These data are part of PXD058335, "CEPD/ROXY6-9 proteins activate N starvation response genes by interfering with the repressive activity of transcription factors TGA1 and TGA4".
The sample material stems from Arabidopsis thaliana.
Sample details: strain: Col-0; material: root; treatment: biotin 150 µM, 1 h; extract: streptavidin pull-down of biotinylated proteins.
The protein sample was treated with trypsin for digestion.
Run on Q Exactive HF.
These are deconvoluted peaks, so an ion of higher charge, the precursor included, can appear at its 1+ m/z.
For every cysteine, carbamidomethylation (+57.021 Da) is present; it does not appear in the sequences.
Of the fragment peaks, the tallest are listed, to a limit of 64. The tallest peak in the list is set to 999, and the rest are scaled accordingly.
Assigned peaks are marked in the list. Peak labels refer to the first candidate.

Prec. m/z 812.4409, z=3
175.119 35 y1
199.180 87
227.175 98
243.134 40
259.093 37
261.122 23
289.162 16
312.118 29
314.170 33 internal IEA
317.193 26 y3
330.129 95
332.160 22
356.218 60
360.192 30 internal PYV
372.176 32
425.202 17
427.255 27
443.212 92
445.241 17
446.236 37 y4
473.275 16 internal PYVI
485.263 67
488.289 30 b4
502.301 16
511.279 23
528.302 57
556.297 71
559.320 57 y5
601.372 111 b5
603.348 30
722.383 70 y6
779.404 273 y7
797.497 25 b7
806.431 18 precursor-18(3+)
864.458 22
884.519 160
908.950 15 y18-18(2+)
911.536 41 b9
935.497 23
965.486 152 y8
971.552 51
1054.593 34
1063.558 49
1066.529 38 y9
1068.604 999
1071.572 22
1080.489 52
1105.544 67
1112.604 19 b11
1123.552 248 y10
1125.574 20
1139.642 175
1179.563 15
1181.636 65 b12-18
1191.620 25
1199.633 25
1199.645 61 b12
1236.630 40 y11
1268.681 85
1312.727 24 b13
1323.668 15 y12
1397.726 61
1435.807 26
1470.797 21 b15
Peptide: KPYVIPVGGSNSLGTWGYIEAAR (confidence 90%)
Modifications: none
Formula: C112H171N29O32
Calculated monoisotopic mass: 2434.2645 Da
Mass error: +14.9 ppm
Explained intensity: 34%
Bonds covered: 15 of 22